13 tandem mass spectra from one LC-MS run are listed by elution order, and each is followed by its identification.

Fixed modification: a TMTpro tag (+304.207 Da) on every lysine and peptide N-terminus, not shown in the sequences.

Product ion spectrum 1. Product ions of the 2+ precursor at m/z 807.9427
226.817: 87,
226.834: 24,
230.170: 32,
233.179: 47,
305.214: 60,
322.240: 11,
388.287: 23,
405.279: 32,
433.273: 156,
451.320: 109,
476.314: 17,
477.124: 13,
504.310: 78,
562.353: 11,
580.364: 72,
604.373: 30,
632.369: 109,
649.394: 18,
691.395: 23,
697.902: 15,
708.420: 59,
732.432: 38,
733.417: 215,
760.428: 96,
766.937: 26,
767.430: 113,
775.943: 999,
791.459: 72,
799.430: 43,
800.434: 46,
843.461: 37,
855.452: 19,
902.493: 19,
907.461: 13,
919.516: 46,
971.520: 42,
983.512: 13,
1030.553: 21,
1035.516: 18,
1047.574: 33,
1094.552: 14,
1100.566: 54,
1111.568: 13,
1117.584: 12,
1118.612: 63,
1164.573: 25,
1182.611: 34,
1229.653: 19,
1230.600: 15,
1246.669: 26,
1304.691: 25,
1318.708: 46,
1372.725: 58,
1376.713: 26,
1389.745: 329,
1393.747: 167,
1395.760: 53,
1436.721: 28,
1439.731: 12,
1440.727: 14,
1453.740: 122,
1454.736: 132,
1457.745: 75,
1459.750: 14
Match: QAQQM[Oxidation]QEK
Confidence: secure, 99%
Annotated peaks:
mz,ion
305.214,intact tag
405.279,a1
433.273,b1
451.320,y1
476.314,a2
504.310,b2
562.353,y2-H2O
580.364,y2
604.373,a3
632.369,b3
691.395,y3-NH3
708.420,y3
732.432,a4
760.428,b4
775.943,precursor-CH4SO(2+)
791.459,y4-CH4SO
799.430,precursor-NH3(2+)
843.461,b5-CH4SO
855.452,y4
907.461,b5
919.516,y5-CH4SO
971.520,b6-CH4SO
983.512,y5
1035.516,b6
1047.574,y6-CH4SO
1094.552,y6-NH3
1100.566,b7-CH4SO
1111.568,y6
1118.612,y7-CH4SO
1164.573,b7
1182.611,y7

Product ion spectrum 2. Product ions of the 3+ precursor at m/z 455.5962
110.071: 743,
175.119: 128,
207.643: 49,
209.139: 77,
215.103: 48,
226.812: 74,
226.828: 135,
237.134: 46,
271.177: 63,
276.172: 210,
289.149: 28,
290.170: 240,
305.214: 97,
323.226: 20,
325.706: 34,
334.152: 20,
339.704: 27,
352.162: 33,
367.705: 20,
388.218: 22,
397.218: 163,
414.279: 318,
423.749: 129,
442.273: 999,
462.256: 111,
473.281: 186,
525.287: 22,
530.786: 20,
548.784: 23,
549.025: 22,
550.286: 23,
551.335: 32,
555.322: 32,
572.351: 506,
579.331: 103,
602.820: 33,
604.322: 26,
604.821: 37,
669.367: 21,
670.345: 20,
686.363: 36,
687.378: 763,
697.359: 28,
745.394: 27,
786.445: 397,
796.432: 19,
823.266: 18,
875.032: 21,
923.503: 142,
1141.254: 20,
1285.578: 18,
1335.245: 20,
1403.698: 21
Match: HHVDVGQIR
Confidence: secure, 99%
Annotated peaks:
mz,ion
110.071,Imm-H
175.119,y1
209.139,int. HV-CO
215.103,int. VD
237.134,int. HV
271.177,y2-NH3
290.170,b2(2+)
305.214,intact tag
339.704,b3(2+)
352.162,int. HVD
397.218,b4(2+)
414.279,a1
442.273,b1
462.256,y8(2+)
473.281,y4
551.335,a2
555.322,y5-NH3
572.351,y5
579.331,b2
669.367,y6-H2O
670.345,y6-NH3
687.378,y6
786.445,y7
923.503,y8

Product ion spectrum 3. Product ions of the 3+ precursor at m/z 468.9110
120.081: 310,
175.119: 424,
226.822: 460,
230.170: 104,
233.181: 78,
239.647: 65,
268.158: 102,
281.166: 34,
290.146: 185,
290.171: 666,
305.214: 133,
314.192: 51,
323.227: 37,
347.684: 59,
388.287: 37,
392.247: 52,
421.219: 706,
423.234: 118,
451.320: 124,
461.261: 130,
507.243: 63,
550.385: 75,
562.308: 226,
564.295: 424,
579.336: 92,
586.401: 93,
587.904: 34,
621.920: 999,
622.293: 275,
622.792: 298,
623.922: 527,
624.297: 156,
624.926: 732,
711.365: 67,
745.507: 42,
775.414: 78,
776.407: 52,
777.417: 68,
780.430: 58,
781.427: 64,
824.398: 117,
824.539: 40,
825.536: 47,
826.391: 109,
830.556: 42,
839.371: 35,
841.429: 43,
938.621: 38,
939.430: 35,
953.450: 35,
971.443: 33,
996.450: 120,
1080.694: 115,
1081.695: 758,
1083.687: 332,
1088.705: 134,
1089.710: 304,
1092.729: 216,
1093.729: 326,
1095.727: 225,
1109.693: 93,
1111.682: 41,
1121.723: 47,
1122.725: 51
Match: SGDFDTFRR
Confidence: secure, 99%
Annotated peaks:
mz,ion
120.081,Imm-F
175.119,y1
239.647,y3(2+)
281.166,y4-H2O(2+)
290.171,y4(2+)
305.214,intact tag
314.192,y2-NH3
347.684,y5(2+)
392.247,b1
421.219,y6(2+)
461.261,y3-NH3
507.243,y8(2+)
562.308,y4-NH3
564.295,b3
579.336,y4
711.365,b4
824.398,y6-NH3
826.391,b5
841.429,y6
939.430,y7-NH3
996.450,y8-NH3

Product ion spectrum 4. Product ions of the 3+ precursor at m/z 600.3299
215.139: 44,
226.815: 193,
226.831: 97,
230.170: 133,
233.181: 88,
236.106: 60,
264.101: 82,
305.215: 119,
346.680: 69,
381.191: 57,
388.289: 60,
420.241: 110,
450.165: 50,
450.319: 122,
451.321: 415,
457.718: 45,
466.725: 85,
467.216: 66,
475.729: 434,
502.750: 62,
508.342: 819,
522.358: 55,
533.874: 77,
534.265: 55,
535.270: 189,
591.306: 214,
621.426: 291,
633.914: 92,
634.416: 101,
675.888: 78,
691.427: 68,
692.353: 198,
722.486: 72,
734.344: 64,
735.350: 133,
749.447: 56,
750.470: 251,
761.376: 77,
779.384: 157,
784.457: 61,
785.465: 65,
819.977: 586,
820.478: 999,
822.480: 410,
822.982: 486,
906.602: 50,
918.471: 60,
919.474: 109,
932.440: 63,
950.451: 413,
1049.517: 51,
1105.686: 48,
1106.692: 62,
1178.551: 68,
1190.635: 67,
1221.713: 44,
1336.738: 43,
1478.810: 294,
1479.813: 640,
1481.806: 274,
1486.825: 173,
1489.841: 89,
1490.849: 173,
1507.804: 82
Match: NGDTSNGVELGK
Confidence: secure, 99%
Annotated peaks:
mz,ion
305.215,intact tag
451.321,y1
508.342,y2
591.306,b3
621.426,y3
692.353,b4
750.470,y4
761.376,b5-H2O
779.384,b5
932.440,b7-H2O
950.451,b7
1049.517,b8
1178.551,b9

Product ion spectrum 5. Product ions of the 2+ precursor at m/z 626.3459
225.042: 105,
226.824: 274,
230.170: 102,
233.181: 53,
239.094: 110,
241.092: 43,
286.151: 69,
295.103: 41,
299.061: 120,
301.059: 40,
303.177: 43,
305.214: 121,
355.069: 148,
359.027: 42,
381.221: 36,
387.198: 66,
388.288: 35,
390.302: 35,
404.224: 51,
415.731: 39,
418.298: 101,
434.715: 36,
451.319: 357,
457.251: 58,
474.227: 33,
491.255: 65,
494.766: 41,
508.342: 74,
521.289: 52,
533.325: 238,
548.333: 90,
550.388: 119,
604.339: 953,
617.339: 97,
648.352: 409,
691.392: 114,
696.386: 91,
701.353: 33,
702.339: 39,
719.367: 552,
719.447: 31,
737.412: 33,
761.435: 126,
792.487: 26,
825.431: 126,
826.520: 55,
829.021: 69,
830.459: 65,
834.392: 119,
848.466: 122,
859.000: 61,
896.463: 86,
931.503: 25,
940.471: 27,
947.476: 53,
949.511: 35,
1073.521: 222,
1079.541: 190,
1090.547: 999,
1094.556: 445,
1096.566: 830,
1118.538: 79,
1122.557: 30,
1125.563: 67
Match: LDDLSTGAR
Confidence: secure, 99%
Annotated peaks:
mz,ion
286.151,y3-NH3
303.177,y3
305.214,intact tag
387.198,y4-NH3
390.302,a1
404.224,y4
418.298,b1
474.227,y5-NH3
491.255,y5
533.325,b2
604.339,y6
617.339,precursor-H2O(2+)
648.352,b3
701.353,y7-H2O
702.339,y7-NH3
719.367,y7
761.435,b4
830.459,b5-H2O
834.392,y8
848.466,b5
931.503,b6-H2O
949.511,b6
Likely also present: VEYEATSGGGAVK/3 at m/z 626.02, with y1 451.319, y2 550.388, b3 696.386, y6 792.487, b4 825.431, b5 896.463

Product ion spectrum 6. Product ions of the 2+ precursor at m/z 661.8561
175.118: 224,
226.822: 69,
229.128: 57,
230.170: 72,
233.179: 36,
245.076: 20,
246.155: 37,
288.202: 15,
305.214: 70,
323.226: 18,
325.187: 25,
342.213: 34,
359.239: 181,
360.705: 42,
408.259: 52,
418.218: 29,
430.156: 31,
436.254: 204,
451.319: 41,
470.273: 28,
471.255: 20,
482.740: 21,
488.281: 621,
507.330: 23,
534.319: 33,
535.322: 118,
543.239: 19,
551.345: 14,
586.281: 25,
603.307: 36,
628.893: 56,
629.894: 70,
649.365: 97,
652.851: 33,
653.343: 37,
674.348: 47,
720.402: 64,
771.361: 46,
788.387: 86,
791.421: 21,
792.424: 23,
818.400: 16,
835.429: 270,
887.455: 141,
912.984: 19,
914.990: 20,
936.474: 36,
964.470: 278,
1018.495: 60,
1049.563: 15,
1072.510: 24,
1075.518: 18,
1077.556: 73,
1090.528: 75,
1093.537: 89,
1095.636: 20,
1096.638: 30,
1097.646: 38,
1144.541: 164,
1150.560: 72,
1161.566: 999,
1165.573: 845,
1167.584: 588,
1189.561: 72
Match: MVNADELAR
Confidence: secure, 99%
Annotated peaks:
mz,ion
175.118,y1
229.128,y2-NH3
245.076,int. DE
246.155,y2
305.214,intact tag
342.213,y3-NH3
359.239,y3
408.259,a1
430.156,int. NADE
436.254,b1
470.273,y4-H2O
471.255,y4-NH3
488.281,y4
507.330,a2
535.322,b2
586.281,y5-NH3
603.307,y5
649.365,b3
652.851,precursor-H2O(2+)
653.343,precursor-NH3(2+)
674.348,y6
720.402,b4
771.361,y7-NH3
788.387,y7
818.400,b5-NH3
835.429,b5
887.455,y8
936.474,a6
964.470,b6
1049.563,a7
1077.556,b7

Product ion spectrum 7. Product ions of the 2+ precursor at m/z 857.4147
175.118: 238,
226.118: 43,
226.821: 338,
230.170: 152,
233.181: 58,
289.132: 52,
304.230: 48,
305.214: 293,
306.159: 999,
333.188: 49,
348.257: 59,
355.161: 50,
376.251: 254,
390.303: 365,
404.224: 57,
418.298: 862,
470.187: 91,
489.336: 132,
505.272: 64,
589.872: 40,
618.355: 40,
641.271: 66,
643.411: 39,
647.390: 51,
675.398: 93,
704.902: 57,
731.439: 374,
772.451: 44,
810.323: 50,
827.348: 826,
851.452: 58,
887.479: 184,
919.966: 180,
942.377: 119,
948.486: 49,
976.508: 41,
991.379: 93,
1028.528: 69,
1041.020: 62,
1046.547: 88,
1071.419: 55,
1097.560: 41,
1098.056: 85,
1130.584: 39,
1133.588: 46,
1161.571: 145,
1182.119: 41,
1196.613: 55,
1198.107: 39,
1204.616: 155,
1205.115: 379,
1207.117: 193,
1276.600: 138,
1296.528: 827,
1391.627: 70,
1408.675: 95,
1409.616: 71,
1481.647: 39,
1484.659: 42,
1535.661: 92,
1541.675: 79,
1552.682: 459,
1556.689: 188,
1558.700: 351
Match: LPQEDWGYDMR
Confidence: secure, 99%
Annotated peaks:
mz,ion
175.118,y1
226.118,int. PQ
289.132,y2-NH3
305.214,intact tag
306.159,y2
355.161,int. PQE
390.303,a1
418.298,b1
470.187,int. PQED
641.271,y5
643.411,b3
772.451,b4
810.323,y6-NH3
827.348,y6
887.479,b5
942.377,y7
1071.419,y8
1130.584,b7
1296.528,y10
1408.675,b9

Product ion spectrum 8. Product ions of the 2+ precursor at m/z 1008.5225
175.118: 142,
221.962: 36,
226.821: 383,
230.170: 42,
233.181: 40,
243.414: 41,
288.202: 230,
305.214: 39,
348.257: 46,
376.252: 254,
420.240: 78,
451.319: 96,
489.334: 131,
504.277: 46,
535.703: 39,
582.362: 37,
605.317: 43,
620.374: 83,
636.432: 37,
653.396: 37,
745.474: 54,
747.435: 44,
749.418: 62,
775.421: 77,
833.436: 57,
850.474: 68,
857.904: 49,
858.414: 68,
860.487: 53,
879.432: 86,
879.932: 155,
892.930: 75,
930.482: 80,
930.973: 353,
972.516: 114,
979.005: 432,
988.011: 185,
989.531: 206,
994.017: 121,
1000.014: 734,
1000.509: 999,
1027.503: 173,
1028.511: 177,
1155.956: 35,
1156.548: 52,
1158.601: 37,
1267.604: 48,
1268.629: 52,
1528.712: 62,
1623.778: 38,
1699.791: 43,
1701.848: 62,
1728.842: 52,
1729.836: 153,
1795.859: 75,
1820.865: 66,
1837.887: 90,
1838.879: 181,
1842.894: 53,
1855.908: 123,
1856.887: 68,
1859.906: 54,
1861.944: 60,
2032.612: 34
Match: ALMEYDESLRSELR
Confidence: secure, 99%
Annotated peaks:
mz,ion
175.118,y1
288.202,y2
305.214,intact tag
348.257,a1
376.252,b1
489.334,b2
504.277,y4
620.374,b3
749.418,b4
860.487,y7
972.516,y8-NH3
989.531,y8
1000.014,precursor-NH3(2+)
1000.509,precursor-NH3(2+) isotope
1027.503,b6
1028.511,b6 isotope
1156.548,b7
1623.778,y13-NH3
1728.842,b12

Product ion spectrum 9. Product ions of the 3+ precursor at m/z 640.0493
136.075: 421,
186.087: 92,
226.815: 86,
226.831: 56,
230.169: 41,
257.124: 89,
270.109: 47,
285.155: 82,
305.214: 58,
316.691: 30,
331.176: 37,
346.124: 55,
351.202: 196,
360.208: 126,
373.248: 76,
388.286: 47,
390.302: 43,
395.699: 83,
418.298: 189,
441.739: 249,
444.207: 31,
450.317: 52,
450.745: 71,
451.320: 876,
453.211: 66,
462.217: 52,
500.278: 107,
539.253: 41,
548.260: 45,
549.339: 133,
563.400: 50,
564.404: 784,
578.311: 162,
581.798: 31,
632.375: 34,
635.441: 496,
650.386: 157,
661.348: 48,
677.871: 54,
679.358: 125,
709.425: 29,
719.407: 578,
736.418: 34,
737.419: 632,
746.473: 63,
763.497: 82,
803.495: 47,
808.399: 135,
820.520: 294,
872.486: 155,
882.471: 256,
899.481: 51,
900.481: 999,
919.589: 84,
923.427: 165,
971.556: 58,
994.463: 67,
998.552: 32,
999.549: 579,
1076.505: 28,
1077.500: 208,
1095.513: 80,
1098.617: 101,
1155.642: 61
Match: IMTSYVVGQALK
Confidence: secure, 99%
Annotated peaks:
mz,ion
136.075,Imm-Y
186.087,int. GQ
257.124,int. GQA
285.155,int. VGQ
305.214,intact tag
390.302,a1
418.298,b1
451.320,y1
549.339,b2
564.404,y2
632.375,b3-H2O
635.441,y3
650.386,b3
709.425,a4
719.407,b4-H2O
737.419,b4
746.473,y4-NH3
763.497,y4
803.495,y5-NH3
820.520,y5
872.486,a5
882.471,b5-H2O
900.481,b5
919.589,y6
971.556,a6
999.549,b6
1098.617,b7
1155.642,b8

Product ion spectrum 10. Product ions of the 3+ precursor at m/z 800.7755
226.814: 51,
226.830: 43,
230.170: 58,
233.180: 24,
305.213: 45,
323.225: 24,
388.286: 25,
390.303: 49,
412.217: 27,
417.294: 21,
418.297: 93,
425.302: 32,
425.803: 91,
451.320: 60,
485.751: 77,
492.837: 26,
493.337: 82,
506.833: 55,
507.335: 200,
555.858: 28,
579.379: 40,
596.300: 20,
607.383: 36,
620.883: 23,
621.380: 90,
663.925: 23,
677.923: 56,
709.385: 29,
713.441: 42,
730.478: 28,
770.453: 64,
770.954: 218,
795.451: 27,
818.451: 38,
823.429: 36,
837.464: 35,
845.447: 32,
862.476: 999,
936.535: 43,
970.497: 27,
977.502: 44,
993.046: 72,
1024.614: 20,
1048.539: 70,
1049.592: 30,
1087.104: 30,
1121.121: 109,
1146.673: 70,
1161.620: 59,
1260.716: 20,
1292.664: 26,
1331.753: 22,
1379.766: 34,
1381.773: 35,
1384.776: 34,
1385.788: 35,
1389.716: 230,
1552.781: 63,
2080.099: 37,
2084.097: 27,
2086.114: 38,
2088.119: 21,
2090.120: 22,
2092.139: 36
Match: M[Oxidation]SGINFVANPLVNIHLQGR
Confidence: probable, 90%
Annotated peaks:
mz,ion
305.213,intact tag
596.300,b3
709.385,b4
823.429,b5
837.464,y7
936.535,y8
970.497,b6
1146.673,y10
1260.716,y11
1331.753,y12
Likely also present: IKYPMLADPTFQLTR/3 at m/z 801.46, with y7 862.476, y8 977.502, y9 1048.539, y10 1161.620, y11 1292.664, y12 1389.716, y13 1552.781

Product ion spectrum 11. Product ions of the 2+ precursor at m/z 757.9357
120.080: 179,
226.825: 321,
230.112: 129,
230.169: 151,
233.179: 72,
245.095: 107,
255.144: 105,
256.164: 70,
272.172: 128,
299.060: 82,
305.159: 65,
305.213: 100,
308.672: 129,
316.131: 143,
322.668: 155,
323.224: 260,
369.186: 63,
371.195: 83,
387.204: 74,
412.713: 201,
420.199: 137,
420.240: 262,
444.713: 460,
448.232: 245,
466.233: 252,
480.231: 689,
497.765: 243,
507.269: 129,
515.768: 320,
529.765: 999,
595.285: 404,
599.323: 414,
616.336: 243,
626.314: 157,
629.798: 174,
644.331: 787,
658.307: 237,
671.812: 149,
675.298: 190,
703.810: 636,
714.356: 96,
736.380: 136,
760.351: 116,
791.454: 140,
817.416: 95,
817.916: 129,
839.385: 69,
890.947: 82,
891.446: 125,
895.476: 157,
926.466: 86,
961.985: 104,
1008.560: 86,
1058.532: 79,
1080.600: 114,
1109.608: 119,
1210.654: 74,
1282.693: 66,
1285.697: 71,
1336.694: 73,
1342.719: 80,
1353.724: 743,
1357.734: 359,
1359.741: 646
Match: TTIGNFAALFR
Confidence: probable, 90%
Annotated peaks:
mz,ion
120.080,Imm-F
305.159,y2-NH3
305.213,intact tag
791.454,b5
895.476,y8
1008.560,y9
1080.600,b8
1109.608,y10

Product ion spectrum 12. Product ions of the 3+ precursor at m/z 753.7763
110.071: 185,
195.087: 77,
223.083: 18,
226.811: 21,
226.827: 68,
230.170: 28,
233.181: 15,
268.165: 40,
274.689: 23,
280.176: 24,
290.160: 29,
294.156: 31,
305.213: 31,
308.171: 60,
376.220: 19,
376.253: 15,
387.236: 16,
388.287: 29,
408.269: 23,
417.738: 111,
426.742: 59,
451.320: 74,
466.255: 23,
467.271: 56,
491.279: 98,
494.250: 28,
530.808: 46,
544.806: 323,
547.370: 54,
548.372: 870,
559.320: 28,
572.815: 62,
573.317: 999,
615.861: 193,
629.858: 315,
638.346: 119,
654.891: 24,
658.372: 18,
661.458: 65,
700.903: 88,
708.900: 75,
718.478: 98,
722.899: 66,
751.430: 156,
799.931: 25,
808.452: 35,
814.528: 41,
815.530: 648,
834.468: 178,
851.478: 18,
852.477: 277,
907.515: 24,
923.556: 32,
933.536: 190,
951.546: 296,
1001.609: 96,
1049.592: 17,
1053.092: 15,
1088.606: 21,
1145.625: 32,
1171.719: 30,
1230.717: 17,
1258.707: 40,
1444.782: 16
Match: ADFLTVHGLWPGLPK
Confidence: secure, 99%
Annotated peaks:
mz,ion
110.071,Imm-H
195.087,int. HG
268.165,int. PGL
274.689,y2(2+)
294.156,int. VHG
305.213,intact tag
308.171,int. HGL
376.253,b1
408.269,y5(2+)
451.320,y1
491.279,b2
494.250,int. HGLW
544.806,b7(2+)
548.372,y2
573.317,b8(2+)
629.858,b9(2+)
638.346,b3
654.891,y9(2+)
661.458,y3
718.478,y4
722.899,b10(2+)
751.430,b4
799.931,b12(2+)
815.530,y5
834.468,b5-H2O
852.477,b5
923.556,a6
933.536,b6-H2O
951.546,b6
1001.609,y6
1088.606,b7
1145.625,b8
1171.719,y8
1230.717,a9
1258.707,b9
1444.782,b10

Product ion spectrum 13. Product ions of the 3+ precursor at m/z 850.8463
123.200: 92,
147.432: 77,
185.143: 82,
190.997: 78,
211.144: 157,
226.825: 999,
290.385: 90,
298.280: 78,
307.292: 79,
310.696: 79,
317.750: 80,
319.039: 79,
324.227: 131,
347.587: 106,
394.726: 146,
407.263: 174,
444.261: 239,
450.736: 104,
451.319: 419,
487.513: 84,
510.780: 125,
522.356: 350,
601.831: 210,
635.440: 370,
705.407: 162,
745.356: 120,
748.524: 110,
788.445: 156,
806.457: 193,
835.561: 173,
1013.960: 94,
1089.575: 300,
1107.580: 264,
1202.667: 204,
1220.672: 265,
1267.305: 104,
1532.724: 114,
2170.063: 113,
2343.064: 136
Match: DITATVDSIPLITASILAK
Confidence: secure, 99%
Annotated peaks:
mz,ion
211.144,int. IP
324.227,int. IPL
451.319,y1
522.356,y2
635.440,y3
705.407,b4
748.524,y4
788.445,b5-H2O
806.457,b5
835.561,y5
1089.575,b8-H2O
1107.580,b8
1202.667,b9-H2O
1220.672,b9

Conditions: Digestion was done with trypsin. The measurements were made on Orbitrap Fusion Lumos.